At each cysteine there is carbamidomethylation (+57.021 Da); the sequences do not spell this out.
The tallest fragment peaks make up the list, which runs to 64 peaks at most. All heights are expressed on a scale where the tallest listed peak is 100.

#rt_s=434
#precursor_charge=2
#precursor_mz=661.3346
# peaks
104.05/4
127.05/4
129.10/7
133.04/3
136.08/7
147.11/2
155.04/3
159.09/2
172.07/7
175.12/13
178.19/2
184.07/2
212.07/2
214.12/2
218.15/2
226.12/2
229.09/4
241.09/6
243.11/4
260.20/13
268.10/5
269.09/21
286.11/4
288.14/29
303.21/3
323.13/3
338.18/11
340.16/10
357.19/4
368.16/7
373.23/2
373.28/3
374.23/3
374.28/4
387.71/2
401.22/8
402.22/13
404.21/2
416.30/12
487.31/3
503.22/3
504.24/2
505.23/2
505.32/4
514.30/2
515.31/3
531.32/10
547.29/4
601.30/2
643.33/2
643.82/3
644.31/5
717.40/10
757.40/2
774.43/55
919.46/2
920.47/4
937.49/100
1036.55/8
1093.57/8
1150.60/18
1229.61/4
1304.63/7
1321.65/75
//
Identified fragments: {"y1": 175.12, "y2": 303.21, "y3": 416.30, "y4": 531.32, "y5": 717.40, "y6": 774.43, "y6^2+": 387.71, "y7": 937.49, "y8": 1036.55, "y9": 1093.57, "y9^2+": 547.29, "y10": 1150.60, "b2": 172.07, "b3": 229.09, "b4": 286.11, "y4-NH3": 514.30, "y6-NH3": 757.40, "y7-NH3": 920.47, "b2-NH3": 155.04, "b3-NH3": 212.07, "b4-H2O": 268.10, "b4-NH3": 269.09, "b5-NH3": 368.16, "internal GGV": 214.12, "Y immonium": 136.08, "W immonium": 159.09}
Candidates:
#1 GNGGVYGWDLKR	very high
PTMs: none | Elemental formula: C59H88N18O17 | Calculated mass: 1320.6575 Da | Error: -2.1 ppm | Share of listed intensity explained: 55% | Backbone bonds with an ion: 10 of 11

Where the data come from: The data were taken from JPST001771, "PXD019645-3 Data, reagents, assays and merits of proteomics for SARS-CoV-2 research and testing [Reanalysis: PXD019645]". Sample details: material: cells. The proteins underwent trypsin digestion. Recorded on Orbitrap Fusion Lumos.